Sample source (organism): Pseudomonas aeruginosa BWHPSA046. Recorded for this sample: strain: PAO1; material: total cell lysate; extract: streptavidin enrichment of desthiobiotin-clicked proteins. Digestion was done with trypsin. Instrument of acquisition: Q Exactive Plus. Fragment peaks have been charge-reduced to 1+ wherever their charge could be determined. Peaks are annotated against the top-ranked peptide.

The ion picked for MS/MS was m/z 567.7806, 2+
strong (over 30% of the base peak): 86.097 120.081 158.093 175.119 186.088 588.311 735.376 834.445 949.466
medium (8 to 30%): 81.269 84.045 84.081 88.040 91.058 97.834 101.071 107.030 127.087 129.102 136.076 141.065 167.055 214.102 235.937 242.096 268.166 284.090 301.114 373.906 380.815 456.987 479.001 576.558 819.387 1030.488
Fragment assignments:
175.119 → y1 +R
588.311 → y5
735.376 → y6 +F
834.445 → y7 +V
949.466 → y8 +D
186.088 → b2 +NA
301.114 → b3 +D
284.090 → b3-NH3
158.093 → a2
84.045 → Imm-E-H2O
86.097 → Imm-L/I
88.040 → Imm-D
120.081 → Imm-F
Best hit: NADVFGNLER
Confidence: 0.99
Modified residues: none; Formula: C48H75N15O17; Error: +0.1 ppm; Backbone bonds with an ion: 5 of 9; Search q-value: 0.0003; Neutral mass: 1133.547 Da